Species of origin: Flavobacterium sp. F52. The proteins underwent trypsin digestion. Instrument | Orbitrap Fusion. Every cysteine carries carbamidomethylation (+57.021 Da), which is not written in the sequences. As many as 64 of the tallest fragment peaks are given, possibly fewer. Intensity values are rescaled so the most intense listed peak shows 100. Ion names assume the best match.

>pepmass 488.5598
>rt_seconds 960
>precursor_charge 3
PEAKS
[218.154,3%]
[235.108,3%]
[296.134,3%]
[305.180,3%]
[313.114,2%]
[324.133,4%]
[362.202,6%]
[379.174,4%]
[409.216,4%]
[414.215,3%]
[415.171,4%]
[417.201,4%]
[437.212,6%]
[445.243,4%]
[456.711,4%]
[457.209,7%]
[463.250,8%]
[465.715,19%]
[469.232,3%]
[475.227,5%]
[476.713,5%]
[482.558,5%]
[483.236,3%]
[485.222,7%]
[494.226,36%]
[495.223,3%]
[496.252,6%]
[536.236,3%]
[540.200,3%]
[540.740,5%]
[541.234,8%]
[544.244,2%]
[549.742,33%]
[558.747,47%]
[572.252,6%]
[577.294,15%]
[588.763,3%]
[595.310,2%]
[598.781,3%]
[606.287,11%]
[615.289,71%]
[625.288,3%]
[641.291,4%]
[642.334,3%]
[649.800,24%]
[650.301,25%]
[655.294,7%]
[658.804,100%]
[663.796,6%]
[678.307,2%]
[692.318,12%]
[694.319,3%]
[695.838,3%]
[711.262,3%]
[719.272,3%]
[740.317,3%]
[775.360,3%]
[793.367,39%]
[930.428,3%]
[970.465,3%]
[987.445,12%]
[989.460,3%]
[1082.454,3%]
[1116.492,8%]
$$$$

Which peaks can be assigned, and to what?
- 658.80: y(13)^2+
- 615.29: y(12)^2+
- 558.75: y(11)^2+
- 793.37: y(8)
- 494.23: y(10)^2+
- 549.74: y(11)-H2O^2+
- 650.30: y(13)-H2O^2+ iso1
- 649.80: y(13)-H2O^2+
- 465.72: y(9)^2+
- 577.29: y(6)
- 987.45: y(10)
- 692.32: y(7)
- 606.29: y(12)-H2O^2+
- 463.25: y(5)
- 1116.49: y(11)
- 485.22: y(10)-H2O^2+
- 437.21: int(IEGH)
- 362.20: y(4)
- 482.56: p-H2O^3+
- 456.71: y(9)-H2O^2+
- 445.24: y(5)-H2O
- 235.11: b(2)
- 775.36: y(8)-H2O
- 930.43: y(9)
- 305.18: y(3)
- 296.13: int(GHT)

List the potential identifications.
FSIEGHTDNTGSAK
Match confidence: 99%
Competing matches: nothing close

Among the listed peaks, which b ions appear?
b2.